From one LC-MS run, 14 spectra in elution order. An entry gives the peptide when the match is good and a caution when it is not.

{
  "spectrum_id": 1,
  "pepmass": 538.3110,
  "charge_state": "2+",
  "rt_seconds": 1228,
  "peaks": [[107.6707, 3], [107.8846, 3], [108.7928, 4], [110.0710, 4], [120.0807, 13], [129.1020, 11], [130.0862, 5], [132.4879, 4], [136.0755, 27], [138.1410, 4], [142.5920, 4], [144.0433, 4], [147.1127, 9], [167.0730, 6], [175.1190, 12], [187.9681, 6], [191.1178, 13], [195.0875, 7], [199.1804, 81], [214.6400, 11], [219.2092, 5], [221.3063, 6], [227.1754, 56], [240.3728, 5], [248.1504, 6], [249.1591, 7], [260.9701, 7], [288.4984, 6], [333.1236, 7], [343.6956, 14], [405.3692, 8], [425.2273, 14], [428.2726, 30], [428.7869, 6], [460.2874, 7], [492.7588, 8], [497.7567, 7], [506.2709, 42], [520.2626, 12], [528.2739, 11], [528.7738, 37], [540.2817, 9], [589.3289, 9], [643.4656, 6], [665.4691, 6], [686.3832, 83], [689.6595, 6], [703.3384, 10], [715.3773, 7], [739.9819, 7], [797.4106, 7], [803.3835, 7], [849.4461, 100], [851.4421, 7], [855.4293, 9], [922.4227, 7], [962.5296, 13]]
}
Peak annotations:
129.10	y1-H2O
130.09	y1-NH3
136.08	immonium Y
147.11	y1
199.18	a2
227.18	b2
343.70	y6²⁺
425.23	y7²⁺
460.29	y4
589.33	y5
686.38	y6
849.45	y7
962.53	y8
Proposed peptide: IIYPEQGKK 99%

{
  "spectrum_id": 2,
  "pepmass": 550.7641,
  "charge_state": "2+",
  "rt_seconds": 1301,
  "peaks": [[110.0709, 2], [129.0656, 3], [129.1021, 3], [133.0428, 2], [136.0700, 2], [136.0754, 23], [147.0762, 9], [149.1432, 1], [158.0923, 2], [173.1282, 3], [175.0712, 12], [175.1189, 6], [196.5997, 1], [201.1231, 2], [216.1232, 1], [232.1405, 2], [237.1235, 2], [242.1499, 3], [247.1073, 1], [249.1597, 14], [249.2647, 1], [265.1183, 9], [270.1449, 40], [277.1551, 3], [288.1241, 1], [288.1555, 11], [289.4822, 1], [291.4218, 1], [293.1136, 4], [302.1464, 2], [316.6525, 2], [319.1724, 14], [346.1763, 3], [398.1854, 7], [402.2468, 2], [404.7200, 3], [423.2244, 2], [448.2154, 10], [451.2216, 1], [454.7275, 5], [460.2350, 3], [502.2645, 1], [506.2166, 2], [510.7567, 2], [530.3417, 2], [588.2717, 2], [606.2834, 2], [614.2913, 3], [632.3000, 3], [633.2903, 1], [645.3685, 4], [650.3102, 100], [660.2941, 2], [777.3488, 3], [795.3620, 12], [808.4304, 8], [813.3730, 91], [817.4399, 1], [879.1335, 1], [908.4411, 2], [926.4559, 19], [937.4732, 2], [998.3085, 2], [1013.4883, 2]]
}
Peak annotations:
136.08	immonium Y
147.08	a2
158.09	y1-NH3
173.13	SL-CO internal
175.07	b2
175.12	y1
201.12	SL internal
232.14	y2
237.12	YT-CO internal
247.11	YT-H2O internal
249.16	LY-CO internal
265.12	YT internal
270.14	b3-H2O
277.16	LY internal
288.16	b3
302.15	y3-NH3
316.65	y6-H2O²⁺
319.17	y3
398.19	y7-H2O²⁺
423.22	a4
448.22	y4
451.22	b4
454.73	y8-H2O²⁺
632.30	y6-H2O
650.31	y6
795.36	y7-H2O
813.37	y7
908.44	y8-H2O
926.46	y8
1013.49	y9
Proposed peptide: SSLYTTESGR 99%
Likely co-fragmented peptide: YEYDKLNR/2 at m/z 550.77, with b2 293.11, y3 402.25, y4 530.34, y5 645.37, y6 808.43, y7 937.47

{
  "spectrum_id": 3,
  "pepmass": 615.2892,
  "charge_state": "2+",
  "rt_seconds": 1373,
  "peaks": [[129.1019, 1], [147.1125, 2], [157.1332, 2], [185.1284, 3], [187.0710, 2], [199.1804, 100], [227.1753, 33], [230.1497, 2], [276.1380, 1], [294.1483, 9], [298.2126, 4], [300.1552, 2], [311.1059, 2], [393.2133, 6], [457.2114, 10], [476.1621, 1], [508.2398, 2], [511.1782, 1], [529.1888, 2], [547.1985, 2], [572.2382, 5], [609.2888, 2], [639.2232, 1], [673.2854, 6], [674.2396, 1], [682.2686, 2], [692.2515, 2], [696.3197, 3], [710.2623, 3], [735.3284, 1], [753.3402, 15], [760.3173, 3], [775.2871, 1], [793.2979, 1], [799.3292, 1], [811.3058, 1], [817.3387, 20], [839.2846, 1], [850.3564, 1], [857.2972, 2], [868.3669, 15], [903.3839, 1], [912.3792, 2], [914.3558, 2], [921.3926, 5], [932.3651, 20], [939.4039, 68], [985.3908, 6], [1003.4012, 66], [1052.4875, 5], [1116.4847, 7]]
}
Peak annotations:
129.10	y1-H2O
147.11	y1
157.13	IA-CO internal
185.13	IA internal
187.07	AD internal
199.18	a2
227.18	b2
230.15	y2-CH4SO
276.14	y2-H2O
294.15	y2
298.21	b3
300.16	IAD internal
311.11	YM(ox) internal
393.21	y3-CH4SO
457.21	y3
508.24	y4-CH4SO
572.24	y4
609.29	y5-CH4SO
673.29	y5
696.32	y6-CH4SO
753.34	y7-CH4SO
760.32	y6
799.33	y7-H2O
817.34	y7
868.37	y8-CH4SO
914.36	y8-H2O
932.37	y8
939.40	y9-CH4SO
985.39	y9-H2O
1003.40	y9
1052.49	y10-CH4SO
1116.48	y10
Proposed peptide: IIADGSTDYM(ox)K 99%

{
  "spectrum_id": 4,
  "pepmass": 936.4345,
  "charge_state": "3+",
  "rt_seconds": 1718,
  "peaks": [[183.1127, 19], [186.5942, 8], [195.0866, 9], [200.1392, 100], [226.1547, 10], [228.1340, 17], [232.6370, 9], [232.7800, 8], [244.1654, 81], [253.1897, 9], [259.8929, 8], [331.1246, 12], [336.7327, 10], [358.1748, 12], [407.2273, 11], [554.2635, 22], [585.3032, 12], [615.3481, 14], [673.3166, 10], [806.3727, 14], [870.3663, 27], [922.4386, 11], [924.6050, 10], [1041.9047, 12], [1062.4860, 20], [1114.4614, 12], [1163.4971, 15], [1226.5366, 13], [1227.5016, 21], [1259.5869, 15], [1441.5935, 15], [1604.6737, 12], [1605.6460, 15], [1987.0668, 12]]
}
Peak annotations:
195.09	GH internal
200.14	a2
226.15	y2-H2O
228.13	b2
244.17	y2
331.12	NDT internal
358.17	KND internal
407.23	y3
554.26	y4
585.30	b5
806.37	y8-CH4SO
870.37	y8
1163.50	y11-CH4SO
1226.54	y22²⁺
1227.50	y11
1441.59	y13
1604.67	y14
Proposed peptide: NIKNDTPIIGHYDVNNEGSGDM(ox)YPK 90%

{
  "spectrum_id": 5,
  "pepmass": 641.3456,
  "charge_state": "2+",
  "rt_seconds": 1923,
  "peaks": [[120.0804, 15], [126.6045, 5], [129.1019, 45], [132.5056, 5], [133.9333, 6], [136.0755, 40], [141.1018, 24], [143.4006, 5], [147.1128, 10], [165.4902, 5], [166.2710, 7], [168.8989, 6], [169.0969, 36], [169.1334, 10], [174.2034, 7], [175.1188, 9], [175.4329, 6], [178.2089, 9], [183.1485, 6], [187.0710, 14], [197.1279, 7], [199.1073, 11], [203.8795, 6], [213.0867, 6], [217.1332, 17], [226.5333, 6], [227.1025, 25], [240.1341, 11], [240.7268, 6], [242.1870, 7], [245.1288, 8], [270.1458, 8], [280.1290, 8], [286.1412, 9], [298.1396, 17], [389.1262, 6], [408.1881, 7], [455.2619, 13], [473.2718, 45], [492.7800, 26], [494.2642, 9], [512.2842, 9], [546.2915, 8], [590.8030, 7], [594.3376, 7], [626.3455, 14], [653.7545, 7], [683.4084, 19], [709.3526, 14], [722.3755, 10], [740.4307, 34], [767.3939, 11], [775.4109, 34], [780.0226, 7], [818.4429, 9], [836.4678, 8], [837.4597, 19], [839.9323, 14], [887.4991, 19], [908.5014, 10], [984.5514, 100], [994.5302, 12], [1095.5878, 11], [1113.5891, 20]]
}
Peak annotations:
120.08	immonium F
129.10	y1-H2O
141.10	a2
147.11	y1
169.10	b2
199.11	PT internal
217.13	PF-CO internal
227.10	PE internal
245.13	PF internal
270.15	a3
280.13	b3-H2O
298.14	b3
455.26	y4-H2O
473.27	y4
492.78	y9²⁺
512.28	PFGPL internal
683.41	y6
740.43	y7
887.50	y8
984.55	y9
1095.59	y10-H2O
1113.59	y10
Proposed peptide: APEPFGPLPTQK 99%

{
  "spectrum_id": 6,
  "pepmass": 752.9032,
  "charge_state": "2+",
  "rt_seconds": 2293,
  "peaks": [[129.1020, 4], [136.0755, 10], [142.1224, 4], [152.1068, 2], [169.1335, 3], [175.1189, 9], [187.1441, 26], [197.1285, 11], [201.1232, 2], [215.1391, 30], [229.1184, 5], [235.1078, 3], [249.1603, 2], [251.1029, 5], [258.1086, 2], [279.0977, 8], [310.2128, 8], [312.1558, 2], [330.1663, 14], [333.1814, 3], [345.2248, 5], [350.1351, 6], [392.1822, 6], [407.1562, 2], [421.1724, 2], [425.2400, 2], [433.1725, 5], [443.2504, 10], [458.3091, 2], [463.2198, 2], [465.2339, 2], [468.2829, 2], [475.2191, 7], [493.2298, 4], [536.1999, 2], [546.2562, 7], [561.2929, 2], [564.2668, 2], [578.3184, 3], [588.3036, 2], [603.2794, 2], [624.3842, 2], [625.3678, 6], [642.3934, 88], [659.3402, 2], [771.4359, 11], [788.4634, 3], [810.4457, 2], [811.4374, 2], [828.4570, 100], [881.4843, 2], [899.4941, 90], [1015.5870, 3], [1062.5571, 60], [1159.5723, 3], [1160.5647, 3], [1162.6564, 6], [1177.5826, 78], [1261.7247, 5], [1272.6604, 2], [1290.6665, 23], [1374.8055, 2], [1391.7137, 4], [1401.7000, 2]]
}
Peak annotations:
136.08	immonium Y
175.12	y1
187.14	a2
197.13	b2-H2O
201.12	SL internal
215.14	b2
229.12	ID internal
235.11	YA internal
251.10	DY-CO internal
258.11	AGE internal
279.10	DY internal
310.21	b3-H2O
312.16	TID-H2O internal
330.17	TID internal
345.22	y3
350.14	DYA internal
392.18	IDY internal
407.16	DYAG internal
421.17	YAGE internal
425.24	b4-H2O
443.25	b4
458.31	y4
463.22	IDYA internal
468.28	PSLGI internal
493.23	TIDY internal
588.30	b5-H2O
624.38	y6-H2O
625.37	y6-NH3
642.39	y6
659.34	b6-H2O
771.44	y7
810.45	y8-H2O
811.44	y8-NH3
828.46	y8
881.48	y9-H2O
899.49	y9
1062.56	y10
1159.57	y11-H2O
1177.58	y11
1272.66	y12-H2O
1290.67	y12
1391.71	y13
Proposed peptide: LTIDYAGEPSLGIR 99%
Likely co-fragmented peptide: KLVFNLQTLGTIR/2 at m/z 751.96, with y7 788.46, y9 1015.59, y10 1162.66, y11 1261.72, y12 1374.81

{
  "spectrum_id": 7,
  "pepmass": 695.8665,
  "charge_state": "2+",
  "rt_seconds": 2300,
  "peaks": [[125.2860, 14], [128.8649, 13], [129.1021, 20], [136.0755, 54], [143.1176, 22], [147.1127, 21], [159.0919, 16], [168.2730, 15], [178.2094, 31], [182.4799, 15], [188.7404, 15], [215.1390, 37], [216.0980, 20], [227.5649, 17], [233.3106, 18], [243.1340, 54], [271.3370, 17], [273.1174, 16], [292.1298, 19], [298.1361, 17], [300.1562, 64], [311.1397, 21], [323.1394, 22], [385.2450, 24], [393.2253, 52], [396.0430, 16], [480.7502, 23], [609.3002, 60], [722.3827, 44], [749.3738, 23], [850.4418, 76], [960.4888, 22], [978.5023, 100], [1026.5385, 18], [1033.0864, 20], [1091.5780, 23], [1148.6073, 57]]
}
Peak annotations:
215.14	a2
243.13	b2
300.16	b3
393.23	y3
480.75	y8-H2O²⁺
609.30	y5
722.38	y6
850.44	y7
960.49	y8-H2O
978.50	y8
1091.58	y9
1148.61	y10
Proposed peptide: IEGIQQITDFAR 99%

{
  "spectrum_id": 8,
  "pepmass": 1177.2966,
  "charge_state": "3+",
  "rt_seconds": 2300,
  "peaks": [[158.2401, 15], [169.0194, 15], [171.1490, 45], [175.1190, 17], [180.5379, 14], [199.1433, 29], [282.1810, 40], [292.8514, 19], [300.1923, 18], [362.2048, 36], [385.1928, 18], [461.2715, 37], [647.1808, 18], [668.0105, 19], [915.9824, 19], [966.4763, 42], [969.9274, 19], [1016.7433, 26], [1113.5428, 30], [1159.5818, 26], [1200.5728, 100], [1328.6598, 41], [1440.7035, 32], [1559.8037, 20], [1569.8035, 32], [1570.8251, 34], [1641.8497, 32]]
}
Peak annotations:
171.15	a2
199.14	b2
282.18	b3-H2O
300.19	b3
362.20	y4
461.27	y5
966.48	y10
1113.54	y11
1200.57	y12
1328.66	y13
1569.80	y15
Proposed peptide: VVTLSGTKGVNIYNQTTLALQKSFTTSTDVSGAK 90%

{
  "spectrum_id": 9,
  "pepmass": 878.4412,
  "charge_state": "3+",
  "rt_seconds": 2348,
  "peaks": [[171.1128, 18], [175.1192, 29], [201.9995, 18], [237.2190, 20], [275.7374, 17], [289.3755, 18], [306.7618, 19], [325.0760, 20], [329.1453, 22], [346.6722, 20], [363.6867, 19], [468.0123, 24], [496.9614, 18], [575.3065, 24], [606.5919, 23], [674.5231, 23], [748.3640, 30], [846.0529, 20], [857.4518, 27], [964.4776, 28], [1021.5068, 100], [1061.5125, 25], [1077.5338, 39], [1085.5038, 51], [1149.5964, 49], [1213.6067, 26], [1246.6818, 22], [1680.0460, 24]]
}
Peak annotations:
175.12	y1
748.36	b7
1021.51	y10-CH4SO
1077.53	b10
1085.50	y10
1149.60	y11-CH4SO
1213.61	y11
Proposed peptide: KSNM(ox)VTALTDMVIKGYNIASTGM(ox)R 60%

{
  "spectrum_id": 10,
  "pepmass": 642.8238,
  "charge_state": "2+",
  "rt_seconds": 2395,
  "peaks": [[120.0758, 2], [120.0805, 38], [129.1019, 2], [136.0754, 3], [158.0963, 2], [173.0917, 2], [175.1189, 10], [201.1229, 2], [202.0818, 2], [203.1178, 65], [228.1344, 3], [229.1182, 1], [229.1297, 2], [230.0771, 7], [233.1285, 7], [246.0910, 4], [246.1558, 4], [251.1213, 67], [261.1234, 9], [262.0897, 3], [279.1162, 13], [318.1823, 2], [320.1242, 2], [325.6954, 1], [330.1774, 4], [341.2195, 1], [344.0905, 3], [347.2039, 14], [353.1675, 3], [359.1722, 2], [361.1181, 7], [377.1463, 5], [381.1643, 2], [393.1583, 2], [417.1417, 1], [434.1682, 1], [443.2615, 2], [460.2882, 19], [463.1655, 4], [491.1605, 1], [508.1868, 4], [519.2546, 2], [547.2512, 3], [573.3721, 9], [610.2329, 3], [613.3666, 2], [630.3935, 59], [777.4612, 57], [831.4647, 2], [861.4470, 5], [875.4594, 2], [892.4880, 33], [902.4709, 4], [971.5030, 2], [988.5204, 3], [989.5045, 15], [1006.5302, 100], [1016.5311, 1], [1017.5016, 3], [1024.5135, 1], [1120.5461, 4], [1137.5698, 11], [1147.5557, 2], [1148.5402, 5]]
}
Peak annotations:
120.08	immonium F
173.09	TA internal
175.12	y1
202.08	ND-CO internal
229.13	y2-NH3
230.08	ND internal
246.09	MN internal
246.16	y2
251.12	a2
279.12	b2
318.18	FGL internal
320.12	DFG internal
330.18	y3-NH3
347.20	y3
361.12	MND internal
377.15	NDF internal
393.16	b3
434.17	NDFG internal
443.26	y4-NH3
460.29	y4
491.16	b4-NH3
508.19	b4
573.37	y5
613.37	y6-NH3
630.39	y6
777.46	y7
875.46	y8-NH3
892.49	y8
988.52	y9-H2O
989.50	y9-NH3
1006.53	y9
1120.55	y10-NH3
1137.57	y10
Proposed peptide: FMNDFGLITAR 99%

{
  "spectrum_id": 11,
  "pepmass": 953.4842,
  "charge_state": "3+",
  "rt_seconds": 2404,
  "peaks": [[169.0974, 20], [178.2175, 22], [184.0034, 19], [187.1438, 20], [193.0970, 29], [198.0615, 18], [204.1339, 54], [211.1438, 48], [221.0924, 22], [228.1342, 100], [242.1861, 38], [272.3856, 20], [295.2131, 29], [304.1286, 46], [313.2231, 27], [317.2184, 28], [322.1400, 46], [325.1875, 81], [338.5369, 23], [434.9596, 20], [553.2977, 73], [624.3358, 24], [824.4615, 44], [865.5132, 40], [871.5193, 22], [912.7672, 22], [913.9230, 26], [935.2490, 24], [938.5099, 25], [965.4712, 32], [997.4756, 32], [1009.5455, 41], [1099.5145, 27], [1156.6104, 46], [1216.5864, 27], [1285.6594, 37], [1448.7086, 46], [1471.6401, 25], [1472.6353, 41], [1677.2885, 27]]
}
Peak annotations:
204.13	y2
242.19	b2
295.21	b3-H2O
313.22	b3
317.22	y3
325.19	PLN internal
553.30	PLNLD internal
824.46	y7
865.51	b8
938.51	y8
965.47	y17-CH4SO²⁺
997.48	y17²⁺
1009.55	y9
1156.61	y10
1285.66	y11
1448.71	y12
Proposed peptide: LKAPLNLDPAM(ox)TEYEFANHIQELGK 90%

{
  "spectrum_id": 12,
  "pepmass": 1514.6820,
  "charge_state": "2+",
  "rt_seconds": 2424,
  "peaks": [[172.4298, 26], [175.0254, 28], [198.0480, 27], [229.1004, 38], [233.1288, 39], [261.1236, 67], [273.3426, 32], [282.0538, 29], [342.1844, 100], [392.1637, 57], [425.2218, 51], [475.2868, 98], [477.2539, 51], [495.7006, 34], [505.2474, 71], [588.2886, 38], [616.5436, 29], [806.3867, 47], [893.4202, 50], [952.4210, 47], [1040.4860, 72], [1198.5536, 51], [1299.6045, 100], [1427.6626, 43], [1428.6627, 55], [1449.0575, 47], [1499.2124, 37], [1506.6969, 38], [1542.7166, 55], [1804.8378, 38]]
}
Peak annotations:
229.10	PM internal
233.13	a2
261.12	b2
342.18	PML internal
392.16	b3
475.29	y5
477.25	a4
505.25	b4
588.29	b5-H2O
806.39	y8
893.42	y9
952.42	b8
1040.49	y10
1198.55	y12
1299.60	y13
1427.66	y15
1428.66	y15 13C
Proposed peptide: YPMLTSMQGTDVYNGATGTFSSEDGGTIK 90%

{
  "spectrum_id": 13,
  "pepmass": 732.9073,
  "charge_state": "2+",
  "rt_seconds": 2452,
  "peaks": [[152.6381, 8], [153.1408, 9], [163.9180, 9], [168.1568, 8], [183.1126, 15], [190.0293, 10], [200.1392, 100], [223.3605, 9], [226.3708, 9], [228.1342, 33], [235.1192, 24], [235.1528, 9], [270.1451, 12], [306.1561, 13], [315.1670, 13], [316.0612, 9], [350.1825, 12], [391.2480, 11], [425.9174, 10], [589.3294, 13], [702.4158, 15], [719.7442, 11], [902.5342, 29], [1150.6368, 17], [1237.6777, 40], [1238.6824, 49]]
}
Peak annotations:
200.14	a2
228.13	b2
315.17	b3
589.33	y5
702.42	y6
902.53	y8
1150.64	y10
1237.68	y11
1238.68	y11 13C
Proposed peptide: NISTFSLLQNSLK 90%

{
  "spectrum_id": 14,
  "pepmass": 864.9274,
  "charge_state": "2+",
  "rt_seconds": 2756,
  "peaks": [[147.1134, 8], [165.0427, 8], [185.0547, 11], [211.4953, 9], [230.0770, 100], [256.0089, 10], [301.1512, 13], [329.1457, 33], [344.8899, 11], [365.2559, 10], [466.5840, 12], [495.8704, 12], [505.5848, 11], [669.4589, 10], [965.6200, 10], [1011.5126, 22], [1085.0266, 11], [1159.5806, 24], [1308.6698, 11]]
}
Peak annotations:
147.11	y1
230.08	b2
301.15	a3
329.15	b3
1011.51	y9
Proposed peptide: DNVLEFFPTAEGYVK 90%

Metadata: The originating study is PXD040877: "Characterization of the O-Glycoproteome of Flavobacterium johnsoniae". The biological source of the sample is Flavobacterium johnsoniae UW101. Experimental condition: strain: UW101; extract: SDS-PAGE gel bands, trypsin digest. Peptides were produced with trypsin as the protease. Measurements were performed with Orbitrap Fusion Lumos as the instrument.